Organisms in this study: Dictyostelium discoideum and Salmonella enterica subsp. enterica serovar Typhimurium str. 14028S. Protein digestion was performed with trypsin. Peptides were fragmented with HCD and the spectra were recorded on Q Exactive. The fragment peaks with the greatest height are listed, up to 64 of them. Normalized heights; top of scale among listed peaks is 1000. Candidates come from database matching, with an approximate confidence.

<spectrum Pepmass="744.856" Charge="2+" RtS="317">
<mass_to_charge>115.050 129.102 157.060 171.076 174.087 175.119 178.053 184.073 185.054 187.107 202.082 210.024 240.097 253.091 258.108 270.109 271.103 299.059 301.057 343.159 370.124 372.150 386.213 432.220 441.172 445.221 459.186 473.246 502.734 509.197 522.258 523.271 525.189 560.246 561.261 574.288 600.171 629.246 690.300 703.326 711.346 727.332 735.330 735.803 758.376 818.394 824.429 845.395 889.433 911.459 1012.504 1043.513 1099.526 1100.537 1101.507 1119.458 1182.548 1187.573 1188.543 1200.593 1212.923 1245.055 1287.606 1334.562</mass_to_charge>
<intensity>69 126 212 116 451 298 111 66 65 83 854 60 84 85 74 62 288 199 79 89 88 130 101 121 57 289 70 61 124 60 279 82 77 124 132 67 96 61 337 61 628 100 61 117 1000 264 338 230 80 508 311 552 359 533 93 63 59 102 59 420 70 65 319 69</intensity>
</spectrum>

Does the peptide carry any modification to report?
The answer is no.

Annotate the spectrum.
523.271 [y5], 711.346 [y7], 824.429 [y8], 911.459 [y9], 1012.504 [y10], 1099.526 [y11], 1200.593 [y12], 1287.606 [y13], 202.082 [b2], 129.102 [y1-H2O], 184.073 [b2-H2O], 185.054 [b2-NH3], 271.103 [b3-H2O], 372.150 [b4-H2O], 459.186 [b5-H2O], 174.087 [a2]

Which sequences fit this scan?
NSSTSTSISTSTSTK, probability 99%